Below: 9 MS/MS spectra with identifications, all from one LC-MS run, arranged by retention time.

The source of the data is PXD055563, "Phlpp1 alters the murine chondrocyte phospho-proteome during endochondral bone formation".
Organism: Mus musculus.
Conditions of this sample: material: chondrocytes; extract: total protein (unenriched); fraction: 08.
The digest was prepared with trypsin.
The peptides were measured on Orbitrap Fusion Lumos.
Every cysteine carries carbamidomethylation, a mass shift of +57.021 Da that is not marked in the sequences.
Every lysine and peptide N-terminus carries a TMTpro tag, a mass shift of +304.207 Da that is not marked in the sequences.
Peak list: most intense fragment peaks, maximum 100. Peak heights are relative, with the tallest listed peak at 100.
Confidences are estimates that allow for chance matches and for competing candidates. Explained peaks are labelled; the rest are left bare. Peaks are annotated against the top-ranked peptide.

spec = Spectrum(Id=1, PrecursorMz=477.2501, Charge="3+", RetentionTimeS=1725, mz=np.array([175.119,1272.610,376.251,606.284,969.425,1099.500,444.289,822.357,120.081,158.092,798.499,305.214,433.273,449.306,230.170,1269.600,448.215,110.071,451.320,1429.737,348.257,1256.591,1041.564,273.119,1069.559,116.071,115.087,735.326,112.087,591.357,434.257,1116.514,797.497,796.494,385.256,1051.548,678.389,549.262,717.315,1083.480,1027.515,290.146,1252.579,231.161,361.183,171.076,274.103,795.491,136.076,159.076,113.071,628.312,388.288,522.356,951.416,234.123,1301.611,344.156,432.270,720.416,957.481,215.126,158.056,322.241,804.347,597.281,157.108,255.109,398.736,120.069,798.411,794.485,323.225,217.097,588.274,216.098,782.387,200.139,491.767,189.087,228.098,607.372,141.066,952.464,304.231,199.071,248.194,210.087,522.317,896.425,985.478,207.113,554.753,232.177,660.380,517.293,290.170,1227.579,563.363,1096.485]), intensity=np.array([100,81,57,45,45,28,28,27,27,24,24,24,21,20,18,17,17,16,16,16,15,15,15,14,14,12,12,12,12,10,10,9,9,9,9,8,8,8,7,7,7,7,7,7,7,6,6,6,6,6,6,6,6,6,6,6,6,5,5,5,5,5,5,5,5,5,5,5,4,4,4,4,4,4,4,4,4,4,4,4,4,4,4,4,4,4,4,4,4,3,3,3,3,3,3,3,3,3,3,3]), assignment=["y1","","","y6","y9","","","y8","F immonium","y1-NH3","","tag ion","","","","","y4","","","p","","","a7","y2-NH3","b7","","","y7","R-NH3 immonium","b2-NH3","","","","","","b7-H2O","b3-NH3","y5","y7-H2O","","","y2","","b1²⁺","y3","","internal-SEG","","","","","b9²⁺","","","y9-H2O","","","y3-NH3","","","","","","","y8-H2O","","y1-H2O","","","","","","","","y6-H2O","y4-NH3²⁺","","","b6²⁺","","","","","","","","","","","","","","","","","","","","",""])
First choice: RFSEGTSADR
Chance of being right: 0.99
Other contenders: none
Molecular formula: C53[13C]7H97N17[15N]2O21; Calculated monoisotopic mass: 1428.7282 Da; Precursor error: +0.2 ppm; Residues the ladder does not order: none

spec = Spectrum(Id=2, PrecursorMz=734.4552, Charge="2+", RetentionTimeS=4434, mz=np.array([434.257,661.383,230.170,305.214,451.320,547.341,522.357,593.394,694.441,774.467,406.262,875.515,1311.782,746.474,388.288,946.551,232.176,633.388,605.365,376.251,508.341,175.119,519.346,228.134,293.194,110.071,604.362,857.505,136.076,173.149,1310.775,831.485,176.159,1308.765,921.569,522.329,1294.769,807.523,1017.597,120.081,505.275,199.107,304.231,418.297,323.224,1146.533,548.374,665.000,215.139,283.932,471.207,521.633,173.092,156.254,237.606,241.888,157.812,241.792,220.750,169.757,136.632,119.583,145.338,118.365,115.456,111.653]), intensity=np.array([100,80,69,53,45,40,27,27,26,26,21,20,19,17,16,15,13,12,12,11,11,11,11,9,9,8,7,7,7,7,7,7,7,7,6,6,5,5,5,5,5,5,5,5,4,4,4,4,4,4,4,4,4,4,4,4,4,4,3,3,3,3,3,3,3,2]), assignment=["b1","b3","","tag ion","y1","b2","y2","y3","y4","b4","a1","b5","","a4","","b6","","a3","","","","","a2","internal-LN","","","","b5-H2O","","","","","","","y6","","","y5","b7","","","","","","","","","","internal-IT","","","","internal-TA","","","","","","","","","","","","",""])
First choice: ELNITAAK
Chance of being right: 0.99
Other contenders: none
Molecular formula: C53[13C]14H116N12[15N]4O19; Calculated monoisotopic mass: 1466.8954 Da; Precursor error: +0.3 ppm; Residues the ladder does not order: none

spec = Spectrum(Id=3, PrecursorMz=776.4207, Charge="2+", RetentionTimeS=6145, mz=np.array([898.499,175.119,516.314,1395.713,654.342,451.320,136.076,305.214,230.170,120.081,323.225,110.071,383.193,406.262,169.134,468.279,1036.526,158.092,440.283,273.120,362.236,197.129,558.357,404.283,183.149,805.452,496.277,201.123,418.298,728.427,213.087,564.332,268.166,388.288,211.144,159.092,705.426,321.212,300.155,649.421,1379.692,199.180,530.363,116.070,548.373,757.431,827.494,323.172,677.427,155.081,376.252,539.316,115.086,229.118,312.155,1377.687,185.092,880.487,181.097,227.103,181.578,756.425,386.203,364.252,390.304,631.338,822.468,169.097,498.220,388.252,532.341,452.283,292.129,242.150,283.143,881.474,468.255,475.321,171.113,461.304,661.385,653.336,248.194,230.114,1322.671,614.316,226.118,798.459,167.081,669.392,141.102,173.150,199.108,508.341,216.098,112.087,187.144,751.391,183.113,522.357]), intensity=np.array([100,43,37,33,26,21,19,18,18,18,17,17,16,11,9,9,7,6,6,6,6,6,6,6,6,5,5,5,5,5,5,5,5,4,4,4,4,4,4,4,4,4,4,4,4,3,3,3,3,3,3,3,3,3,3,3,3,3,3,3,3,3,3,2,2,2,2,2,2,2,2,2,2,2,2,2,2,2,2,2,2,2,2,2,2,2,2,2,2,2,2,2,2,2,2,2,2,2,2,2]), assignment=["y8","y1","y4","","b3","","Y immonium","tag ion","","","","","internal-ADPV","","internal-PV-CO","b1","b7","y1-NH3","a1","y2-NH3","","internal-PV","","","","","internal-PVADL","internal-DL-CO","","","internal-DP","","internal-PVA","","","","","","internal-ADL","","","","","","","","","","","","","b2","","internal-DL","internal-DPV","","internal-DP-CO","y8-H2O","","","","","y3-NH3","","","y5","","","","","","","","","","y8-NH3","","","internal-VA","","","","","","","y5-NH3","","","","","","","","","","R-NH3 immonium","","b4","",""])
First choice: YADPVADLLDR
Chance of being right: 0.99
Other contenders: none
Molecular formula: C63[13C]7H111N15[15N]2O22; Calculated monoisotopic mass: 1550.8265 Da; Precursor error: +0.2 ppm; Residues the ladder does not order: V5-A6, L8-D10

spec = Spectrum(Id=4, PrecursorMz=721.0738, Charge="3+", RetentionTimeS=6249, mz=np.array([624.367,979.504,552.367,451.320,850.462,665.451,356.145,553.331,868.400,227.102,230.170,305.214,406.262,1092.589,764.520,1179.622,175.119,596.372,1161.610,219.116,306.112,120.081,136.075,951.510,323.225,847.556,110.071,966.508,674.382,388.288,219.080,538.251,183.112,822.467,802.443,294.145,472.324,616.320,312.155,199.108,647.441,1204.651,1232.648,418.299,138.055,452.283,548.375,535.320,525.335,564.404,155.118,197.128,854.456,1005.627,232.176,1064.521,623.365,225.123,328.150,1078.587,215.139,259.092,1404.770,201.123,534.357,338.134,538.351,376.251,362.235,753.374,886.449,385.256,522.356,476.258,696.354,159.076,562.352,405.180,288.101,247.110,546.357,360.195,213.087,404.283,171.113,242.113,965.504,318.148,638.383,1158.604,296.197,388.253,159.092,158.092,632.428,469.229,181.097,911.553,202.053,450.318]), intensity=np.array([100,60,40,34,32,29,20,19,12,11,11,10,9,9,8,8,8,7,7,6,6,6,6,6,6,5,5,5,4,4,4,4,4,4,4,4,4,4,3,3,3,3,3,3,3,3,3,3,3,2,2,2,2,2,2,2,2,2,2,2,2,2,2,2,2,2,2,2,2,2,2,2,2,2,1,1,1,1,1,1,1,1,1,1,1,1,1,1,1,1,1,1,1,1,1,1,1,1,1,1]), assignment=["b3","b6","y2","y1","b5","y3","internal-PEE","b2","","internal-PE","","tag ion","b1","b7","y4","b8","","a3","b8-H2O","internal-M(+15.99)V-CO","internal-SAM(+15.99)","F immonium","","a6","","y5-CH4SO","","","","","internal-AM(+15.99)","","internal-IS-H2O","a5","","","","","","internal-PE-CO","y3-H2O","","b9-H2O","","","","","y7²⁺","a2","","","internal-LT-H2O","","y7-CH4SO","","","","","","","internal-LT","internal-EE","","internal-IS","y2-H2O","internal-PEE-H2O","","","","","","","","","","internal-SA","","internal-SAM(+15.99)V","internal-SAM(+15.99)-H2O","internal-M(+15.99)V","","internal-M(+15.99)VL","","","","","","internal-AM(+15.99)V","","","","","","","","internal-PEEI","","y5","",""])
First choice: TFAPEEISAM(+15.99)VLTK
Chance of being right: 0.99
Other contenders: none
Molecular formula: C85[13C]14H163N17[15N]4O29S; Calculated monoisotopic mass: 2160.1997 Da; Precursor error: -0.1 ppm; Residues the ladder does not order: P4-E5

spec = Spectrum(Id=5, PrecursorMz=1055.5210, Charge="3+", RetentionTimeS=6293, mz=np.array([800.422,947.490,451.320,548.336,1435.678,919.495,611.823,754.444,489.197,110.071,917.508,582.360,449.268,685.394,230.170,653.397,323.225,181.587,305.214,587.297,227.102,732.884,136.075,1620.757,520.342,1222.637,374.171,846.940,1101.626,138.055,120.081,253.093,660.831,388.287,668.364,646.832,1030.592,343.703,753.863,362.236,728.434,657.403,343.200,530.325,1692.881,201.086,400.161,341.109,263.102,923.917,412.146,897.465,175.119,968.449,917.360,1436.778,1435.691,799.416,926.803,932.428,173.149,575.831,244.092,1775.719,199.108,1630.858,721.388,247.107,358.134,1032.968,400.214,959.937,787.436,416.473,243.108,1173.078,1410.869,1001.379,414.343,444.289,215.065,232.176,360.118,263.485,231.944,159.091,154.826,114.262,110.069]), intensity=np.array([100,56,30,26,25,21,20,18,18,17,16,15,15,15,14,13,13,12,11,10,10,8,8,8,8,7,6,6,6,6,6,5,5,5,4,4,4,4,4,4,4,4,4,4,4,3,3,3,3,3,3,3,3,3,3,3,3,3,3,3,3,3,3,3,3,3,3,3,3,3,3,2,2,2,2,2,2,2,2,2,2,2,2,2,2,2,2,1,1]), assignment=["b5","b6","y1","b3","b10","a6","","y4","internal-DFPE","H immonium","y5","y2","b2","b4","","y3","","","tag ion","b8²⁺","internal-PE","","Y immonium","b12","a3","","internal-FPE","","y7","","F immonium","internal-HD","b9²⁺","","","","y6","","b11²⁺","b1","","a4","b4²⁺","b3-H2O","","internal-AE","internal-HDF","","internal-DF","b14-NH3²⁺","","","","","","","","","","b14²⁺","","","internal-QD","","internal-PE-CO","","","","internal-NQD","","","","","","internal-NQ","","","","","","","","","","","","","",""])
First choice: GSVHDFPEFDANQDAEALYTAMK
Chance of being right: 0.99
Other contenders: none
Molecular formula: C128[13C]14H212N30[15N]4O45S; Calculated monoisotopic mass: 3163.5418 Da; Precursor error: -0.2 ppm; Residues the ladder does not order: P7-E8, Q13-D14, A15-E16

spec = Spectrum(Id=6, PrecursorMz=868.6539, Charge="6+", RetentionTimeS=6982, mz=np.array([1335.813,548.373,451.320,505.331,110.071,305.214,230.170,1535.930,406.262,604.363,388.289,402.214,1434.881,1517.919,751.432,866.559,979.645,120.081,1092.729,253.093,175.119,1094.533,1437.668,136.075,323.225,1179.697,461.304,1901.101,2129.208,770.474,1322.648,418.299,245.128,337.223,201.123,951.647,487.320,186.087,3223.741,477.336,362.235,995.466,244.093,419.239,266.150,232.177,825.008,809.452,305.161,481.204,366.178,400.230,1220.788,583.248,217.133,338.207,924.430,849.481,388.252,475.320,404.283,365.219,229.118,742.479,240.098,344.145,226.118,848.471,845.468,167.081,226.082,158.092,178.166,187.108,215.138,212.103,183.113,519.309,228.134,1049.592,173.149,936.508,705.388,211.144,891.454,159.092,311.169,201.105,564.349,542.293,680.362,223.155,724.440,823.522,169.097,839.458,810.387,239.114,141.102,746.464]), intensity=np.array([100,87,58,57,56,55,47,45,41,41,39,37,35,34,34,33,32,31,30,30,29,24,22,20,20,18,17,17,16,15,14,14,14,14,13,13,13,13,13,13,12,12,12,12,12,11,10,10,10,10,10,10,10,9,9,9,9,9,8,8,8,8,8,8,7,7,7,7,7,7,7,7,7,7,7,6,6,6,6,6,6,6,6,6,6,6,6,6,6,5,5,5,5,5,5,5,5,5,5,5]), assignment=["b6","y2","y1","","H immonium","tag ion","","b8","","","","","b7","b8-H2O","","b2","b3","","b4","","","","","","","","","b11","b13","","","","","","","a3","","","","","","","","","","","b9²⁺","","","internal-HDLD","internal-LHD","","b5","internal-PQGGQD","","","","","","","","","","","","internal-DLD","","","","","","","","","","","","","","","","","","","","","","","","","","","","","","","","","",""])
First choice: KEIIQDVTLHDLDVANARPQGGQDILSMMGQLMKPK
Chance of being right: 0.90
Other contenders: none
Molecular formula: C203[13C]28H389N53[15N]8O66S3; Calculated monoisotopic mass: 5205.8822 Da; Precursor error: -0.5 ppm; Residues the ladder does not order: K1-E2, H10-D11, L12-D13, V14-K34

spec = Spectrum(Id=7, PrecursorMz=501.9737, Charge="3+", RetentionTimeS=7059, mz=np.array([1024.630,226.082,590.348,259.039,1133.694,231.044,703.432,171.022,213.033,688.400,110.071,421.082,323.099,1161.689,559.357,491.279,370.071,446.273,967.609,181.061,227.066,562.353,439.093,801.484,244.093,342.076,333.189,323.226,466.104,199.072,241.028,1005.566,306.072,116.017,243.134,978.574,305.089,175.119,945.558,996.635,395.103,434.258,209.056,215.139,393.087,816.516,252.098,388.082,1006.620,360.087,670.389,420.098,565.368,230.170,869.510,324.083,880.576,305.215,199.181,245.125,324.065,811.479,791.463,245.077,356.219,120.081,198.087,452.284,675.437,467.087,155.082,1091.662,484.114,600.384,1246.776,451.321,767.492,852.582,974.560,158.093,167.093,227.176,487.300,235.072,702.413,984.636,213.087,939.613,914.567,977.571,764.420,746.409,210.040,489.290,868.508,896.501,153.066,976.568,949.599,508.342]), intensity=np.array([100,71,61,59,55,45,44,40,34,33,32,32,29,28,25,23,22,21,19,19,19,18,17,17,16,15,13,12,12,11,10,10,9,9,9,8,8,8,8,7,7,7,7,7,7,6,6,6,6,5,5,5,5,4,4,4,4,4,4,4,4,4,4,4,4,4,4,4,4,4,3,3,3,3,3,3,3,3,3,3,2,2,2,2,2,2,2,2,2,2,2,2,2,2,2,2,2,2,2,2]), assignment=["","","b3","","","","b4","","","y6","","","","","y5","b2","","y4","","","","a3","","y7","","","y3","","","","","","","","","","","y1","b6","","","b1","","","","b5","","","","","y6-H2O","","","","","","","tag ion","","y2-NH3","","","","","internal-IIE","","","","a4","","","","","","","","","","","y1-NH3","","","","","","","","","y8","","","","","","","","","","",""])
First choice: EGVIIEILASR
Chance of being right: 0.99
Other contenders: none
Molecular formula: C61[13C]7H119N15[15N]2O20; Calculated monoisotopic mass: 1502.8993 Da; Precursor error: -0.0 ppm; Residues the ladder does not order: A9-S10

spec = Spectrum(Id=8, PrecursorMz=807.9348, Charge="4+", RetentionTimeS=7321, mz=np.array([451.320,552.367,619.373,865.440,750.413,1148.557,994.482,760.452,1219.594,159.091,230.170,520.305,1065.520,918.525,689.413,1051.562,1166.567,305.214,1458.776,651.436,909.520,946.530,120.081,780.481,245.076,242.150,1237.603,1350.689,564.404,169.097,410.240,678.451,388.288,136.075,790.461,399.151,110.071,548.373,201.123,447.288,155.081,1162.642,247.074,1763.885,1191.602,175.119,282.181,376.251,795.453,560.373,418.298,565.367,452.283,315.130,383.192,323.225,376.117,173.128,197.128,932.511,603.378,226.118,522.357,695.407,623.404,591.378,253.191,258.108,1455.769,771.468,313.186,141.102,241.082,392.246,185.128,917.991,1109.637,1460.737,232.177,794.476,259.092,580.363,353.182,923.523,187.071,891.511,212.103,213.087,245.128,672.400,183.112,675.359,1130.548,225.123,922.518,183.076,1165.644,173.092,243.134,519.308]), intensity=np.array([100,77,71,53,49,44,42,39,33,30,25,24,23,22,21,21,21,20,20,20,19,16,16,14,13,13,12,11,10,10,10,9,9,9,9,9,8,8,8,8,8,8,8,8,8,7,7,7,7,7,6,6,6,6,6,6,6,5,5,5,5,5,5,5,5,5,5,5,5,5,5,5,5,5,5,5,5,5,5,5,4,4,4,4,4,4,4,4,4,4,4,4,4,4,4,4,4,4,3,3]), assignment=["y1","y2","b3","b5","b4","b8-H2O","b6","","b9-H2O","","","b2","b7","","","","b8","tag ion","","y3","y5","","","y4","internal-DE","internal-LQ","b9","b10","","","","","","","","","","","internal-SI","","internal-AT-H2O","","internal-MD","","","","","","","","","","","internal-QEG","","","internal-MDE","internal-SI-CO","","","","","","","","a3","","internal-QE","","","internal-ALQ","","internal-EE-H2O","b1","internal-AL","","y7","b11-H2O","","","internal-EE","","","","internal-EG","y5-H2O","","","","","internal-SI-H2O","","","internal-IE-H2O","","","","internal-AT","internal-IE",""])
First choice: SQVMDEATALQLQEGLTSIEEVTK
Chance of being right: 0.99
Other contenders: none
Molecular formula: C126[13C]14H236N30[15N]4O49S; Calculated monoisotopic mass: 3227.7092 Da; Precursor error: +0.3 ppm; Residues the ladder does not order: Q11-T17, S18-I19

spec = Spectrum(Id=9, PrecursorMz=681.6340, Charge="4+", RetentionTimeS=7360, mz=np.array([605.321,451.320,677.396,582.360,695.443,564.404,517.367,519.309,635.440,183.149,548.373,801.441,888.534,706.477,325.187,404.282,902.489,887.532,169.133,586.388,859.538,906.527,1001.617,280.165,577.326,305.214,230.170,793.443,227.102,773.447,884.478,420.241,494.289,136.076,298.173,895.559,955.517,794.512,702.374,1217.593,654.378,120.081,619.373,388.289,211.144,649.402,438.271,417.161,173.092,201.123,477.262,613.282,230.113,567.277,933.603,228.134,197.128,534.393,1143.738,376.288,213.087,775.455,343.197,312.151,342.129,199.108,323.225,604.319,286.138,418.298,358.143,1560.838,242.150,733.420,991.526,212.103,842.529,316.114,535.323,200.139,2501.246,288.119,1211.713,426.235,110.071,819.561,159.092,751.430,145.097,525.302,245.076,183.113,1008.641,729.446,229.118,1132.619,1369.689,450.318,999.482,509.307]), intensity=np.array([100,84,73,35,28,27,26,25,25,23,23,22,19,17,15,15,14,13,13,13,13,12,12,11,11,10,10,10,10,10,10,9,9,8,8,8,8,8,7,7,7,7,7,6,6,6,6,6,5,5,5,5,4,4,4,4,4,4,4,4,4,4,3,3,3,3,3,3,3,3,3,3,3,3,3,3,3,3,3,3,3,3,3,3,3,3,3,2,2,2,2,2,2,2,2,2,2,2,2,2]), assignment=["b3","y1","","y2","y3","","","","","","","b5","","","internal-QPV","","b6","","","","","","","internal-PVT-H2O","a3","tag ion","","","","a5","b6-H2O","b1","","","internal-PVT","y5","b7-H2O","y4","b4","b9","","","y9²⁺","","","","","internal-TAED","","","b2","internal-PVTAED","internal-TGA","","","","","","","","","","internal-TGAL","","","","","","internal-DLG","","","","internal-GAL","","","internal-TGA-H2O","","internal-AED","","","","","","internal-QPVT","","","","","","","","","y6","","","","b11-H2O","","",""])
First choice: DGQPVTAEDLGVTGALTVLMK
Chance of being right: 0.99
Other contenders: none
Molecular formula: C107[13C]14H205N25[15N]4O38S; Calculated monoisotopic mass: 2722.5072 Da; Precursor error: -0.1 ppm; Residues the ladder does not order: A7-D9, L10-V12, T13-A15
Probable co-eluting peptide: VLCPIIQTADYPINLAAIK [z=4] - b2 517.367, y2 564.404, y3 635.440, b3 677.396, y4 706.477, y5 819.561, b5 887.532, y6 933.603, y8 1143.738